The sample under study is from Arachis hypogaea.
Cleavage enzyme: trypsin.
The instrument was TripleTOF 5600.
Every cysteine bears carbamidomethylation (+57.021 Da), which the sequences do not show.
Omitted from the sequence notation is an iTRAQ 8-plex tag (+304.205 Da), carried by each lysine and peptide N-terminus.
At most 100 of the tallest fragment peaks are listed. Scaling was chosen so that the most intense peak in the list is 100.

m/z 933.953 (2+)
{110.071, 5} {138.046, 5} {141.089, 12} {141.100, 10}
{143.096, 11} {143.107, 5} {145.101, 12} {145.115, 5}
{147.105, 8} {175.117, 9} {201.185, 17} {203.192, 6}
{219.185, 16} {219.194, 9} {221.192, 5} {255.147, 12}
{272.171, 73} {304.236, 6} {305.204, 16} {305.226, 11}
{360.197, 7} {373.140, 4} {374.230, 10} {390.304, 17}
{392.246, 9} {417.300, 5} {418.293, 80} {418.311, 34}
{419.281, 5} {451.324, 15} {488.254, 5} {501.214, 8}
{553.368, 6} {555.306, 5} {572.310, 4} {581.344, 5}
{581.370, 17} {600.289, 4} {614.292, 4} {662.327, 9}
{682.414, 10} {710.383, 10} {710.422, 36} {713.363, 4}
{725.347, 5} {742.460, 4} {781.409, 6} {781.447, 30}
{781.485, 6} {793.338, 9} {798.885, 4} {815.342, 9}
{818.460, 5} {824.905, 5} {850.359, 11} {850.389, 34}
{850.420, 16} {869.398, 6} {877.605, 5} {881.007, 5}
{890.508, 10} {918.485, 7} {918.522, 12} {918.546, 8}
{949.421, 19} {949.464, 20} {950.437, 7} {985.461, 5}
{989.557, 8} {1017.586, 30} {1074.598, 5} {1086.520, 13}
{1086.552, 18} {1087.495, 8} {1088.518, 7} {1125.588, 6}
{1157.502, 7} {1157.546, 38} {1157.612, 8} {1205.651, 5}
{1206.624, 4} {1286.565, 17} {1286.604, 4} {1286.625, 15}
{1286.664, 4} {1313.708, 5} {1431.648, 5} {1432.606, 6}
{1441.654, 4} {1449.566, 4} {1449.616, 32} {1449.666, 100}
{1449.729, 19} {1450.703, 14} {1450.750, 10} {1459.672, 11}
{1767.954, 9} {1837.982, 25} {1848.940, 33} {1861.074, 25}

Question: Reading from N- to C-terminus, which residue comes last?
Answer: Arginine (R)

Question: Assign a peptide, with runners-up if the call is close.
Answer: IYEAHVGMSSSEPR - firm

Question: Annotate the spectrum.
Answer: imm. H = 110.071; y1 = 175.117; y2-NH3 = 255.147; y2 = 272.171; a1 = 390.304; b1 = 418.293; y4 = 488.254; internal-YEAH = 501.214; a2 = 553.368; b2 = 581.370; y6 = 662.327; a3 = 682.414; b3 = 710.422; b4 = 781.447; y7 = 793.338; y8 = 850.359; a5 = 890.508; b5 = 918.485; y9 = 949.464; b6 = 1017.586; b7 = 1074.598; y10 = 1086.520; y11 = 1157.546; b8 = 1205.651; y12 = 1286.565; y13-H2O = 1431.648; y13-NH3 = 1432.606; y13 = 1449.666

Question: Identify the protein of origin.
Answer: 1,4-alpha-glucan-branching enzyme 1, chloroplastic/amyloplastic (Ahy_A08g037742, A0A445BRM6), residues 257 to 270 (not unique: other genes encoding it, 1).

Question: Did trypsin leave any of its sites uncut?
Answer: Count: 0.

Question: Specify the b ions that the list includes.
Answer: b1, b2, b3, b4, b5, b6, b7 and b8.